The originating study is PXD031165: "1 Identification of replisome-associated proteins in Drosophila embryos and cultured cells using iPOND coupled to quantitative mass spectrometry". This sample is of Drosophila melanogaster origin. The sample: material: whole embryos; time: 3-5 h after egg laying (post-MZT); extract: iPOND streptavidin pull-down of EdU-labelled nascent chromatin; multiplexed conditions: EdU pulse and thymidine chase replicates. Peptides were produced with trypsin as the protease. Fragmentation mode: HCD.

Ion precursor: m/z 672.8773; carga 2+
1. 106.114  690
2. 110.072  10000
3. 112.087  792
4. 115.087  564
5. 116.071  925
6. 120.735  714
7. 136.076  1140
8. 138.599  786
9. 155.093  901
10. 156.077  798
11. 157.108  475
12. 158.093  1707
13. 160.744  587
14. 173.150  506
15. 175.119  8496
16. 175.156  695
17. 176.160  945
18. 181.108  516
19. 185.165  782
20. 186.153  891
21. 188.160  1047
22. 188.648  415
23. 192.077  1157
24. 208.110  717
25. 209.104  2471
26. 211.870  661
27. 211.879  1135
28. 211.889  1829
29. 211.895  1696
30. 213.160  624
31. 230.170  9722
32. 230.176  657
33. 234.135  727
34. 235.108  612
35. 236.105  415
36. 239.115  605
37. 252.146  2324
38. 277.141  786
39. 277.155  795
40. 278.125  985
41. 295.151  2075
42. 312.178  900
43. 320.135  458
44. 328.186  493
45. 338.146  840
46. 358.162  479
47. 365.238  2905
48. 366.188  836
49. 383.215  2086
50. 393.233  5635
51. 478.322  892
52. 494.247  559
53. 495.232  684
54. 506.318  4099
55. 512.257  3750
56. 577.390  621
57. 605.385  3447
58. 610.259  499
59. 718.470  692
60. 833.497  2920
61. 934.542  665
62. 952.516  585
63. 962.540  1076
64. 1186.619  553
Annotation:
- imm(H), 110.072
- imm(R-NH3), 112.087
- imm(Y), 136.076
- y1-H2O+, 157.108
- y1-NH3+, 158.093
- y1+, 175.119
- internal-AH-CO, 181.108
- internal-LV-CO, 185.165
- internal-AH, 209.104
- internal-LV, 213.160
- cleaved tag, 230.170
- y2-NH3+, 295.151
- y2+, 312.178
- internal-EAH-H2O, 320.135
- internal-VID, 328.186
- internal-EAH, 338.146
- internal-IDE, 358.162
- a1+, 365.238
- y3-NH3+, 366.188
- y3+, 383.215
- b1+, 393.233
- a2+, 478.322
- y4-H2O+, 494.247
- y4-NH3+, 495.232
- b2+, 506.318
- y4+, 512.257
- a3+, 577.390
- b3+, 605.385
- y5-NH3+, 610.259
- b4+, 718.470
- b5+, 833.497
- a6+, 934.542
- y8+, 952.516
- b6+, 962.540
Sequence: [TMT6plex]-YLVIDEAHR
Estimated confidence: 99%
Also possible: nothing close
PTMs: a TMT 6/10/11-plex tag on the N-terminus
Formula: C58[13C]4H98N15[15N]O17
Theoretical neutral mass: 1343.7400 Da
Matched intensity: 74%
Bonds covered: 8 of 8